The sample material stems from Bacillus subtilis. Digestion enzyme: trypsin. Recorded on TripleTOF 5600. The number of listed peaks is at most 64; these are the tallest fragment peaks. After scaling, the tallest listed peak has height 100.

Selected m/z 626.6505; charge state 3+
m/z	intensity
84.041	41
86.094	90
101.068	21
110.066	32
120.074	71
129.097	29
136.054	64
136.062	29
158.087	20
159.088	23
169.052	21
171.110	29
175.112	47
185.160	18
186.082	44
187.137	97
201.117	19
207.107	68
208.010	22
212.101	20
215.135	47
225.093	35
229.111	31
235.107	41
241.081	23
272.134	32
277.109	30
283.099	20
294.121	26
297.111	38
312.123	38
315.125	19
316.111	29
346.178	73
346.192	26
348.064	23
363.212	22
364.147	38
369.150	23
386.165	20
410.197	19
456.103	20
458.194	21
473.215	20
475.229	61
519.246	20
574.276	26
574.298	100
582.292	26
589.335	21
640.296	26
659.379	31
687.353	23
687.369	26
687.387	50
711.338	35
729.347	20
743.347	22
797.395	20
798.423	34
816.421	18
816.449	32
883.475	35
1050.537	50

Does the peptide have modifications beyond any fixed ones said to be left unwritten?
None.

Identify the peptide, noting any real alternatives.
TLEEGQAVSFEIVEGNR
Reliability: almost certain
Other contenders: none in contention

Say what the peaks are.
86.094 -> imm. L/I | 215.135 -> b2 | 229.111 -> y4-18^2 | 272.134 -> y2-17 | 346.178 -> y3 | 458.194 -> y4-17 | 473.215 -> b4 | 475.229 -> y4 | 574.298 -> y5 | 640.296 -> b6-18 | 687.387 -> y6 | 711.338 -> b7-18 | 729.347 -> b7 | 798.423 -> y7-18 | 816.421 -> y7 | 1050.537 -> y9

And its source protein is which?
Cold shock protein CspB (cspB, P32081), residues 40 to 56.

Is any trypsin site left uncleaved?
None.